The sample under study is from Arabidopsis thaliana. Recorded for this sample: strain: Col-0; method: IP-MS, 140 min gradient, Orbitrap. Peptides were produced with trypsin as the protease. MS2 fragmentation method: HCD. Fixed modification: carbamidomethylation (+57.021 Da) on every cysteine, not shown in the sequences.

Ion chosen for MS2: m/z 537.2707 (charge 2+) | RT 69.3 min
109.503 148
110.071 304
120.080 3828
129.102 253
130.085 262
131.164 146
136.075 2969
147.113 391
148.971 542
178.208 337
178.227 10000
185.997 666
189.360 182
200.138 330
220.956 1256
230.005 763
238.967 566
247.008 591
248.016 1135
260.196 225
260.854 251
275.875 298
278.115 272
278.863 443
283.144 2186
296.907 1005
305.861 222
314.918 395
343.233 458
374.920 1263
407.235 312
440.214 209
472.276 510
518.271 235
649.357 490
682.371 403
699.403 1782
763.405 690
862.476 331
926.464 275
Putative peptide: FYNIEM[Oxidation]LK (prob. 99%)
PTMs: oxidation on M6
Formula: C50H76N10O14S
Calculated monoisotopic mass: 1072.5263 Da
Intensity explained: 40%
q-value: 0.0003
Observed mass: 1072.527 Da
Matched peaks:
109.503 148 <none>
110.071 304 <none>
120.080 3828 <imm(F)>
129.102 253 <y1-H2O>
130.085 262 <y1-NH3>
131.164 146 <none>
136.075 2969 <imm(Y)>
147.113 391 <y1>
148.971 542 <none>
178.208 337 <none>
178.227 10000 <none>
185.997 666 <none>
189.360 182 <none>
200.138 330 <none>
220.956 1256 <none>
230.005 763 <none>
238.967 566 <none>
247.008 591 <none>
248.016 1135 <none>
260.196 225 <y2>
260.854 251 <none>
275.875 298 <none>
278.115 272 <none>
278.863 443 <none>
283.144 2186 <a2>
296.907 1005 <none>
305.861 222 <none>
314.918 395 <none>
343.233 458 <y3-CH4SO>
374.920 1263 <none>
407.235 312 <y3>
440.214 209 <none>
472.276 510 <y4-CH4SO>
518.271 235 <y4-H2O>
649.357 490 <y5>
682.371 403 <none>
699.403 1782 <y6-CH4SO>
763.405 690 <y6>
862.476 331 <none>
926.464 275 <y7>